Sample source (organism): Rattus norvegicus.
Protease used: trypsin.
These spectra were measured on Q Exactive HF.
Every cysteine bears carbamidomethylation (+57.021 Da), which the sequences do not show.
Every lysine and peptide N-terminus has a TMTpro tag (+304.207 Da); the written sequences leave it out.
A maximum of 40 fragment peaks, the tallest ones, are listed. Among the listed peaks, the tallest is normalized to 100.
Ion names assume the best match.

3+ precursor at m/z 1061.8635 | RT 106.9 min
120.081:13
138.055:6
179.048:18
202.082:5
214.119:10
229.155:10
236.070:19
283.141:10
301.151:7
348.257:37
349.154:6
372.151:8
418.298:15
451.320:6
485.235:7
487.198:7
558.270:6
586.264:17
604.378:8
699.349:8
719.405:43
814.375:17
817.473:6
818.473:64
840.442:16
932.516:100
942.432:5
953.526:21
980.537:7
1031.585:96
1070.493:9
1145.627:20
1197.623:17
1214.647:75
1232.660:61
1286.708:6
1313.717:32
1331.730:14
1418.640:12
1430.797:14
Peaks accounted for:
- 179.048: y1+
- 236.070: y2+
- 349.154: y3+
- 1418.640: y13+
- 418.298: b1+
- 604.378: b2+
- 719.405: b3+
- 818.473: b4+
- 932.516: b5+
- 1031.585: b6+
- 1145.627: b7+
- 1232.660: b8+
- 1331.730: b9+
- 1430.797: b10+
- 1214.647: b8-H2O+
- 1313.717: b9-H2O+
- 202.082: internal NS
- 214.119: internal VN
- 283.141: internal VNS-H2O
- 301.151: internal VNS
- 372.151: internal DQQ
- 485.235: internal LDQQ
- 487.198: internal PMGSN
- 586.264: internal PMGSNV
- 120.081: imm. F
Best match: IWDVNVNSVVSTFPMGSNVLDQQLGC 0.99
Elemental formula: C133[13C]7H220N34[15N]2O44S2
Theoretical neutral mass: 3182.5701 Da
Mass error: -0.5 ppm
Intensity explained: 79%
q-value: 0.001
Protein: WD repeat-containing protein 1 (Wdr1, Q5RKI0)
Protein's organism: Rattus norvegicus
Specificity: one end was not made by the enzyme